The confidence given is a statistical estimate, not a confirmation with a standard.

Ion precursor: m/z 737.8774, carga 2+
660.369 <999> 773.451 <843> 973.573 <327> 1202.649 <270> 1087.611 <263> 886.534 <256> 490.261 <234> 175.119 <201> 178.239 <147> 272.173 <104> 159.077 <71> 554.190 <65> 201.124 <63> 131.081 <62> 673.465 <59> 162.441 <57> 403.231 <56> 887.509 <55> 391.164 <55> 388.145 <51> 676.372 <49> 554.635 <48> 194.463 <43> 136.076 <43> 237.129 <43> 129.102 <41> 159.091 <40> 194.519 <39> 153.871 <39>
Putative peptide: SANDNSLLGLSIDR 99%
PTMs: none; Elemental formula: C60H103N19O24; Theoretical neutral mass: 1473.7423 Da; Error: -1.4 ppm; Explained intensity: 80%; Bonds covered: 10 of 13; From protein: CRK SH3-binding GNRP (LOC113492608, A0A7E5VCF4); Taxon: Trichoplusia ni
Matched peaks:
y6: 660.37
y7: 773.45
y9: 973.57
y11: 1202.65
y10: 1087.61
y8: 886.53
y4: 490.26
y1: 175.12
b2: 159.08
int SL: 201.12
a2: 131.08
y3: 403.23
b4: 388.15

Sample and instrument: Species listed for the study: Spodoptera frugiperda and Trichoplusia ni. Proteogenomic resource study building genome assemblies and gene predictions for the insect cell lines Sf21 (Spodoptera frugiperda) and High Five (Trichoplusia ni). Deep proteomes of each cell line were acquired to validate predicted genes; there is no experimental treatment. Sample conditions: strain: High Five; material: cells; extract: tryptic peptides, high pH reversed-phase prefractionated; method: MaxQuant Andromeda peak list, HCD FTMS. Proteins were proteolysed with trypsin. Multiply charged fragments may be listed at their singly charged m/z, since the data were charge-deconvoluted.